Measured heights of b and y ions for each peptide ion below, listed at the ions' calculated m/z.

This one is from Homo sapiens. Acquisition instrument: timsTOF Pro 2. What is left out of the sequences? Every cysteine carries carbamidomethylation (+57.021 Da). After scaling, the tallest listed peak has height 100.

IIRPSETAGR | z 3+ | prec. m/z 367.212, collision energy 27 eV
303.18	51	y3
404.23	58	y4
437.23	100	y8²⁺
493.77	93	y9²⁺
533.27	70	y5
567.36	66	b5
620.30	45	y6
696.40	48	b6
717.35	86	y7

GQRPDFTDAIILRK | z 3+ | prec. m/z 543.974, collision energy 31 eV
303.21	47	y2
342.19	20	b3
351.17	50	b6²⁺
416.30	47	y3
459.21	59	b8²⁺
494.73	49	b9²⁺
529.38	61	y4
538.83	72	y9²⁺
554.27	56	b5
607.81	29	b11²⁺
642.47	100	y5
701.34	25	b6
713.50	41	y6
802.38	41	b7
828.53	58	y7
917.41	27	b8
929.58	49	y8
988.45	48	b9
1101.53	12	b10

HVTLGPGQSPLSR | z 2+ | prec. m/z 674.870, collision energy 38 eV
237.13	28	b2
338.18	13	b3
375.24	14	y3
451.27	19	b4
472.29	23	y4
508.29	17	b5
559.32	16	y5
662.36	16	b7
687.38	14	y6
790.42	31	b8
841.45	37	y8
877.45	29	b9
898.47	33	y9
1011.56	16	y10
1087.59	13	b11
1112.61	100	y11
1174.62	16	b12
1211.67	27	y12

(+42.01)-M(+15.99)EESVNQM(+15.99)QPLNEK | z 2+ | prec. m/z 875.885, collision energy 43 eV
319.10	53	b2
390.20	30	y3
448.14	34	b3
503.28	30	y4
535.17	32	b4
600.34	100	y5
634.24	62	b5
728.39	43	y6
748.28	23	b6
875.43	70	y7
876.34	31	b7
1003.49	49	y8
1023.38	50	b8
1117.53	37	y9
1151.43	28	b9
1216.60	5	y10
1248.49	28	b10
1303.63	18	y11
1361.57	6	b11
1432.67	28	y12
1561.72	38	y13
1604.66	19	b13

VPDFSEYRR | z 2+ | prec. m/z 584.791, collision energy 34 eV
312.16	73	b3
494.28	93	y3
675.30	100	b6
710.36	88	y5
857.43	65	y6
972.45	85	y7
1069.51	80	y8

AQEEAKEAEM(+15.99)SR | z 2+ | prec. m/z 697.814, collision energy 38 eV
609.27	96	y5
738.31	100	y6
866.40	100	y7
937.44	30	y8
1066.48	90	y9

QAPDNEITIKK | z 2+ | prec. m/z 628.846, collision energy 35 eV
412.18	100	b4
489.34	88	y4
602.42	76	y5
731.47	65	y6
845.51	22	y7
960.54	48	y8
1057.59	25	y9

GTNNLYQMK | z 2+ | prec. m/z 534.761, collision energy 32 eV
273.12	68	b3
278.15	100	y2
387.16	96	b4
406.21	66	y3
569.28	86	y4
663.31	49	b6
682.36	54	y5
791.37	93	b7
796.40	83	y6
910.45	93	y7
922.41	37	b8

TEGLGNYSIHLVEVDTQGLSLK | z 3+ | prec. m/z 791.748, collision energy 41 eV
231.10	34	b2
288.12	38	b3
401.20	58	b4
517.33	27	y5
572.27	32	b6
593.30	34	b11²⁺
642.83	39	b12²⁺
707.35	34	b13²⁺
719.90	51	y13²⁺
746.44	26	y7
819.96	37	y15²⁺
861.47	34	y8
901.49	39	y16²⁺
957.47	13	b18²⁺
958.51	22	y17²⁺
960.54	22	y9
987.02	20	y18²⁺
1072.07	100	y20²⁺
1072.51	27	b10
1089.58	22	y10
1136.59	39	y21²⁺
1188.65	16	y11
1284.66	16	b12
1301.73	23	y12
1438.79	4	y13